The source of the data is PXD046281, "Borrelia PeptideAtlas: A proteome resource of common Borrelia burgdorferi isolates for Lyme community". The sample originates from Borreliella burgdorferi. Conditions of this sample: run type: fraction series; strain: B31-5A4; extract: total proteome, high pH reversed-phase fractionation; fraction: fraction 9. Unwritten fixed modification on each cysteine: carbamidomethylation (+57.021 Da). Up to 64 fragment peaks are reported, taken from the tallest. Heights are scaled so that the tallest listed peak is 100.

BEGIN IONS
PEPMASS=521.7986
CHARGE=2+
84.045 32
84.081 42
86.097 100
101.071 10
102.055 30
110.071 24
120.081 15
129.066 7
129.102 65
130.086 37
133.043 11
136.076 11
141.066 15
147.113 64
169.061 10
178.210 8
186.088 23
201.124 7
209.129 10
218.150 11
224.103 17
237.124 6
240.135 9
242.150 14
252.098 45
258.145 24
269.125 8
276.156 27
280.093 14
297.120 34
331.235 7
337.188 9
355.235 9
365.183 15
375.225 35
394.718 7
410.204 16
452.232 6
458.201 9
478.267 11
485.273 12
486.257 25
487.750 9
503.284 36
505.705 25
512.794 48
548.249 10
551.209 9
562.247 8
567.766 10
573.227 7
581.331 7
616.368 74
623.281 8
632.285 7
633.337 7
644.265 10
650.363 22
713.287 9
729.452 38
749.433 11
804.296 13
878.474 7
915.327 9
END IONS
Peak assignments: 84.045 -> immonium Q-NH3 | 84.081 -> immonium K-NH3 | 86.097 -> immonium L/I | 101.071 -> immonium Q | 129.102 -> y1-H2O | 130.086 -> y1-NH3 | 147.113 -> y1 | 242.150 -> LQ internal | 297.120 -> b2-NH3 | 355.235 -> ILQ internal | 375.225 -> y3 | 410.204 -> b3-NH3 | 485.273 -> y4-H2O | 486.257 -> y4-NH3 | 503.284 -> y4 | 512.794 -> p-H2O^2+ | 616.368 -> y5 | 650.363 -> b5-H2O | 729.452 -> y6 | 878.474 -> b7-H2O
Assignment: [Acetyl]-RDILQDIK
Reliability: 99%
Mods: acetylation on the N-terminus | Formula: C45H79N13O15 | Bonds covered: 5 of 7 | Observed mass: 1041.583 Da